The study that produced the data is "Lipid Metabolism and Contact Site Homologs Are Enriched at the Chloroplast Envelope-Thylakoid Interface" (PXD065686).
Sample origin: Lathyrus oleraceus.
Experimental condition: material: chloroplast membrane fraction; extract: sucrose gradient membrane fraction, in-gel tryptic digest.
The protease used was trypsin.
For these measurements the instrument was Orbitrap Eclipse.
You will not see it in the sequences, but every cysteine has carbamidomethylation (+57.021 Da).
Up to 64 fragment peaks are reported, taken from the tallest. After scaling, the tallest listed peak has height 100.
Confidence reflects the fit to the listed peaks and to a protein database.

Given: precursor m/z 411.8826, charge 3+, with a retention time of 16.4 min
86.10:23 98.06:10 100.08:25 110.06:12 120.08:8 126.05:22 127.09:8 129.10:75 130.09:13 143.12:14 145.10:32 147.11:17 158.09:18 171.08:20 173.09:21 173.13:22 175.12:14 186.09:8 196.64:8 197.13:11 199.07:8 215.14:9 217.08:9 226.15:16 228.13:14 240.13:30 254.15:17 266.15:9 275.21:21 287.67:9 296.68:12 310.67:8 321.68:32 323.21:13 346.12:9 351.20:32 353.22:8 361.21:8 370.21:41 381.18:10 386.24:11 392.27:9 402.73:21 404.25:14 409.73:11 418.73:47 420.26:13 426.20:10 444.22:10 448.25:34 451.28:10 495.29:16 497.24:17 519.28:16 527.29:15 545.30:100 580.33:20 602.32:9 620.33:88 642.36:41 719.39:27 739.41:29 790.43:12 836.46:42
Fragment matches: imm(L/I) at 86.10, y1-H2O at 129.10, y1-NH3 at 130.09, y1 at 147.11, b2-H2O at 199.07, b2 at 217.08, y2 at 275.21, y5²⁺ at 310.67, int. TDE at 346.12, y3-H2O at 386.24, y3 at 404.25, b4-H2O at 426.20, y8-NH3²⁺ at 444.22, b5-H2O at 497.24, y4 at 519.28, y5-H2O at 602.32, y5 at 620.33, y6 at 719.39, y7 at 790.43
Top candidate: ESLNAVTDEKK
P(correct): 99%
Chemical formula: C51H88N14O21; Precursor mass error: +0.9 ppm; Intensity explained: 30%; Backbone bonds with an ion: 8 of 10; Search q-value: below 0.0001; Source protein: Uncharacterized protein (KIW84_074098, A0A9D4VSV0); Protein positions: 700-710; Measured neutral mass: 1232.626 Da; Residues the ladder does not order: E1-S2, L3-N4